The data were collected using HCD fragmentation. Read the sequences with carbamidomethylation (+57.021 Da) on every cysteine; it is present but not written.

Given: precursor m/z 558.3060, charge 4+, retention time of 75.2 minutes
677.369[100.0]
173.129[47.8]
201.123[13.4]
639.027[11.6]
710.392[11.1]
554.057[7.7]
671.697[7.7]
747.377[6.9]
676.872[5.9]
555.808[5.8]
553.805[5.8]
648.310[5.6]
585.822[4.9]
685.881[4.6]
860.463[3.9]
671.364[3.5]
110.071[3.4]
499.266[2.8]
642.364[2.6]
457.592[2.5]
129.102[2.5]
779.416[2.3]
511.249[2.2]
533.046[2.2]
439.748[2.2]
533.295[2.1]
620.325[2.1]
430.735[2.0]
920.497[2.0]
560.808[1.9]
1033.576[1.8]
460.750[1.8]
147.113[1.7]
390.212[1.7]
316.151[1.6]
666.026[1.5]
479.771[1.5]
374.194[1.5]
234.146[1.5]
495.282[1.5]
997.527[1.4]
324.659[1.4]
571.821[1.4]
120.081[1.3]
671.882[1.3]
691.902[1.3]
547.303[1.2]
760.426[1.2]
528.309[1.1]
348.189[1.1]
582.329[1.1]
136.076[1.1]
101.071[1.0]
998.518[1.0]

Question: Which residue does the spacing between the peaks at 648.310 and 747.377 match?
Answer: The step is 99.067; valine (V) has residue mass 99.068 and matches it.

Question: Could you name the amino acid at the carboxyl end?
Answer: Lysine, written K.

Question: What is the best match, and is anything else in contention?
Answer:
1) TVDGIRHVIEIHIVHYNSK (secure, 99%)

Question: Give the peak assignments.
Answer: 677.369 -> y17+++ | 173.129 -> a2 | 201.123 -> b2 | 639.027 -> y16+++ | 710.392 -> y18+++ | 554.057 -> p-NH3++++ | 747.377 -> y6 | 676.872 -> y11++ | 555.808 -> y9++ | 553.805 -> p-H2O++++ | 648.310 -> y5 | 685.881 -> b12++ | 860.463 -> y7 | 110.071 -> Imm-H | 499.266 -> y8++ | 642.364 -> b6 | 457.592 -> b12+++ | 129.102 -> y1-H2O | 779.416 -> b7 | 511.249 -> y4 | 533.046 -> y18++++ | 439.748 -> b8++ | 533.295 -> y18++++ 13C | 620.325 -> y10++ | 430.735 -> y7++ | 560.808 -> b10++ | 147.113 -> y1 | 390.212 -> b7++ | 316.151 -> b3 | 374.194 -> y6++ | 234.146 -> y2 | 495.282 -> b13+++ | 997.527 -> y8 | 324.659 -> y5++ | 528.309 -> b14+++ | 348.189 -> y3 | 582.329 -> y14+++ | 136.076 -> Imm-Y